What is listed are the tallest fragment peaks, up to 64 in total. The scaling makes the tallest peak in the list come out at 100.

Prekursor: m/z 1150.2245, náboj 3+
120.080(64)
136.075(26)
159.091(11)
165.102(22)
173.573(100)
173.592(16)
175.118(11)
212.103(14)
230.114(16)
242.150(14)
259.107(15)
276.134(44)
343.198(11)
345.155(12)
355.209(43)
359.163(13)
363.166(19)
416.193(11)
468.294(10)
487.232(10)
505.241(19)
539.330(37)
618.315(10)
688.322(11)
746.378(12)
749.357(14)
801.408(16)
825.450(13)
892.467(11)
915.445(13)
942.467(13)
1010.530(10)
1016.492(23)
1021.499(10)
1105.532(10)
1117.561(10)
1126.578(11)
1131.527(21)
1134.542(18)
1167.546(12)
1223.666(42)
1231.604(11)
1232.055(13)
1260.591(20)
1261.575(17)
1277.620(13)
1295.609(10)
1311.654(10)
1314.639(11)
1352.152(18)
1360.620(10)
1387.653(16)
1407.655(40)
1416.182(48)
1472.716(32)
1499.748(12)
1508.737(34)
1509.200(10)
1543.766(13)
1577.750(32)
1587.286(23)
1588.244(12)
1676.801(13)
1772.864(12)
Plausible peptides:
* FQSAAIGALQEASEAYLVGLFEDTNLC(mmts)AIHAK, carrying a sodium ion in place of a proton (+21.982 Da) at an undetermined site	90%
Assigned peaks: 120.08 = imm. F, 136.08 = imm. Y, 212.10 = int SAA-H2O, 230.11 = int SAA, 242.15 = int LQ, 259.11 = b2-NH3, 276.13 = b2, 343.20 = int SAAI, 345.16 = b3-H2O, 355.21 = y3, 363.17 = b3, 416.19 = b4-H2O, 468.29 = y4, 487.23 = b5-H2O, 505.24 = b5, 539.33 = y5, 618.32 = b6, 688.32 = y6, 746.38 = b8, 801.41 = y7, 915.45 = y8, 1016.49 = y9, 1131.53 = y10, 1260.59 = y11, 1295.61 = y23²⁺, 1352.15 = y24²⁺, 1387.65 = y25²⁺, 1407.66 = y12, 1416.18 = y26²⁺, 1472.72 = y27²⁺, 1499.75 = y28-NH3²⁺, 1543.77 = y29²⁺, 1577.75 = y14, 1587.29 = y30²⁺, 1676.80 = y15, 1772.86 = b17

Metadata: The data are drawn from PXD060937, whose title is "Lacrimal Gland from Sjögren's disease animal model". This sample is of Mus musculus origin. Lacrimal glands lysed in 8 M urea buffer, sonicated; 200 µg protein digested with trypsin/Lys-C on S-Trap; nanoLC (C18, 120 min gradient) on Orbitrap Fusion, DDA top-20 HCD, label-free quantitation. Sample details: material: lacrimal gland; strain: NOR/LtJ (NOD-derived); health: Sjögren's disease model (dry eye); time: 38 weeks of age; extract: urea lysate, S-Trap tryptic digest. Protein digestion was performed with trypsin. Spectra from Orbitrap Fusion ETD, fragmentation method HCD.